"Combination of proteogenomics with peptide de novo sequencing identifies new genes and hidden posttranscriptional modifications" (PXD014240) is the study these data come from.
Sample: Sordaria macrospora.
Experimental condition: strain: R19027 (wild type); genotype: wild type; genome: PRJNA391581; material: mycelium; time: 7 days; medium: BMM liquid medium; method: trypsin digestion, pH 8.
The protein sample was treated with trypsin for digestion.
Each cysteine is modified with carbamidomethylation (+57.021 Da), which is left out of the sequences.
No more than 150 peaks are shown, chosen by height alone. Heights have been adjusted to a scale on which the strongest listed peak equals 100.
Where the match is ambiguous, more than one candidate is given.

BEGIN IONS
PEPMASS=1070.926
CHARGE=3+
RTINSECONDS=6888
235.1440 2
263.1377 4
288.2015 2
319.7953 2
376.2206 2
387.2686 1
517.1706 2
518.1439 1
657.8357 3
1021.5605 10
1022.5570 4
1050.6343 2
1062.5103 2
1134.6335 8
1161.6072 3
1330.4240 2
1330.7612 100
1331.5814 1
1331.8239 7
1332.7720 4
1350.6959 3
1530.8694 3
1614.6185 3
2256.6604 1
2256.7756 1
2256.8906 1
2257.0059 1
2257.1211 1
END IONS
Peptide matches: {"VYITDKDLNVTSFALSLPVLEYQTLVLR": "90%"}
Formula: C149H240N34O44
Share of listed intensity explained: 80%
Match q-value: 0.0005
Protein: Coatomer subunit beta' (SMACR_03013, A0A8S8ZFS9)
Position in protein: 575-602
Measured neutral mass: 3209.756 Da
Residues whose order the peaks leave open: V1-Y2, T4-V10, T11-L15, S16-L17, P18-V19, E21-L25, L27-R28
Annotation: 235.1440 -> a2+, 263.1377 -> b2+, 288.2015 -> y2+, 376.2206 -> b3+, 387.2686 -> y3+, 1021.5605 -> y8+, 1022.5570 -> y8+ isotope, 1134.6335 -> y9+, 1161.6072 -> b10+, 1330.7612 -> y11+, 1530.8694 -> y13+